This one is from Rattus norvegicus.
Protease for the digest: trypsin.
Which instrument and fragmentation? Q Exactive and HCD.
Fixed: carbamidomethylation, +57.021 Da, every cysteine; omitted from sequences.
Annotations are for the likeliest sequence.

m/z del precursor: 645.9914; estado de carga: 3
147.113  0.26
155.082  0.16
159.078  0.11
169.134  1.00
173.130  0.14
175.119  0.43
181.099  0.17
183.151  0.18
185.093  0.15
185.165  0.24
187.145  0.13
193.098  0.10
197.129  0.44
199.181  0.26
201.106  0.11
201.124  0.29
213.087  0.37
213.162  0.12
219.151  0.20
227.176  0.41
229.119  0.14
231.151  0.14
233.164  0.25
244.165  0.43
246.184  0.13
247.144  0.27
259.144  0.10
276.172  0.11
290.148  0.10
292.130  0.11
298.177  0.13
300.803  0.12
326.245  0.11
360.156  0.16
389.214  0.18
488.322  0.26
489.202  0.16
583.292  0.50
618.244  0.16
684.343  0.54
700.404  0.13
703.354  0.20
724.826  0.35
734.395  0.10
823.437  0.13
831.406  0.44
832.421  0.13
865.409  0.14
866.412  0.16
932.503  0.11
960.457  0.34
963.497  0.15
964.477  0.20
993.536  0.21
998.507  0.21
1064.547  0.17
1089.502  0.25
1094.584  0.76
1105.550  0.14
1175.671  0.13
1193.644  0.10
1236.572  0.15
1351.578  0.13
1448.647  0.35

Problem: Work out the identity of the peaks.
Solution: 175.12 is y1 | 259.14 is b2-NH3 | 276.17 is b2 | 290.15 is y2 | 360.16 is internal PDF | 389.21 is y3 | 488.32 is b4 | 489.20 is internal PDFE | 583.29 is y5 | 618.24 is internal PDFEE | 684.34 is y6 | 700.40 is b6 | 724.83 is y12++ | 831.41 is y7 | 960.46 is y8 | 1089.50 is y9 | 1105.55 is b9 | 1236.57 is y10 | 1351.58 is y11 | 1448.65 is y12

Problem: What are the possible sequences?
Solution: KFVIPDFEEFTGHVDR 99%

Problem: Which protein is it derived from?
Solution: Glutaminase liver isoform, mitochondrial (Gls2, P28492), residues 151 to 166; the same sequence is also encoded elsewhere (other genes: 1).

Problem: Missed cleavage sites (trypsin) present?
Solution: Missed cleavages: 1; C-terminal to K1.

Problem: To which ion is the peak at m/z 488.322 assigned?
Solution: The ion b4 gives the peak at m/z 488.322; it corresponds to the first 4 residues (KFVI), charge 1+.

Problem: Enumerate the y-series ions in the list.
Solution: y1, y2, y3, y5, y6, y7, y8, y9, y10, y11 and y12.